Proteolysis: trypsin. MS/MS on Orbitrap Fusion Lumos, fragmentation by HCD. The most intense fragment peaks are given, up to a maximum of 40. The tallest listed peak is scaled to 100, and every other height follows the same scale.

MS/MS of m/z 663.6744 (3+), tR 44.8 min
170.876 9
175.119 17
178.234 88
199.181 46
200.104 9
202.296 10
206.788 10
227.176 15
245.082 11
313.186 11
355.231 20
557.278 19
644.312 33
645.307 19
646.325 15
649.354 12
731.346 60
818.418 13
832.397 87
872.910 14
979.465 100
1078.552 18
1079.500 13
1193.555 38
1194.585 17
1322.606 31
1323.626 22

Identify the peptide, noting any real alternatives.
{"LLQAAGLEDVFTSSSGHTR": "99%"}

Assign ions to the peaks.
y1 175.119
a2 199.181
QA internal 200.104
b2 227.176
LQA internal 313.186
b3 355.231
y5 557.278
y6 644.312
y7 731.346
y8 832.397
y17-H2O²⁺ 872.910
y9 979.465
y11 1193.555
y12 1322.606